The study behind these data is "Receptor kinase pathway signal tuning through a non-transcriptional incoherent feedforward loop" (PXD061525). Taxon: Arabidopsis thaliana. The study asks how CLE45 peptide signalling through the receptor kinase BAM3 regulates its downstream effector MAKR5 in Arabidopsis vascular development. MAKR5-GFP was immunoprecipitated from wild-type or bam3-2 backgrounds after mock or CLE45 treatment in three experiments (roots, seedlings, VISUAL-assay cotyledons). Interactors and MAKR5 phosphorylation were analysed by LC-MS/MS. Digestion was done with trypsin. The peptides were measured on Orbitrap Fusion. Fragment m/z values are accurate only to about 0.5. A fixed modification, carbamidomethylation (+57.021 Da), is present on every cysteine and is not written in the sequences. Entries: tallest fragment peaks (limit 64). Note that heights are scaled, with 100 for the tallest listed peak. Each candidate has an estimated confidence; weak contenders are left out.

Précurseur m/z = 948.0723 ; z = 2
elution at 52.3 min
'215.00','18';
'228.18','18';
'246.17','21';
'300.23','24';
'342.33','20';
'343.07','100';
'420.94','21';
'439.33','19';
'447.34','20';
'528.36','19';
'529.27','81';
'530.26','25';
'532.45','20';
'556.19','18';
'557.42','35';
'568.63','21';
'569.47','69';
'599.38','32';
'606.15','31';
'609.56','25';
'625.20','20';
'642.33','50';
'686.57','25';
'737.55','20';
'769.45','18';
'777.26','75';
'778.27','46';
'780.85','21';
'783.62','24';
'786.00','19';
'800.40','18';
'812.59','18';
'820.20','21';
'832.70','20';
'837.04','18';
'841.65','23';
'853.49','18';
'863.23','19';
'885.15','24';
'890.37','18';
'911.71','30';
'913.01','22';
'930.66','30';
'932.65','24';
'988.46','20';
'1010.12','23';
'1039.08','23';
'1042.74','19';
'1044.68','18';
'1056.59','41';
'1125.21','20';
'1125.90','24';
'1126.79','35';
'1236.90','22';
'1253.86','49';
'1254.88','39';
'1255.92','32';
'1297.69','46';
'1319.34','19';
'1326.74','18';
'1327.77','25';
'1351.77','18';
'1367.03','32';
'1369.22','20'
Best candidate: DVQWLQTITKLPILVK (0.99)
PTMs: none | Error: +0.5 ppm | Share of listed intensity explained: 38% | Bonds covered: 8 of 15 | Order not shown by the fragments: D1-V2, T7-I8, T9-L11, P12-L14, V15-K16
Identified fragments:
ion	m/z
b2	215.00
y2-H2O	228.18
y2	246.17
y3-NH3	342.33
b3	343.07
b4	529.27
b4 M+1	530.26
y5	569.47
b5	642.33
y13++	777.26
b7-H2O	853.49
y8	911.71
y10	1125.90
y11	1253.86
y11 M+1	1254.88
b11	1326.74
y12	1367.03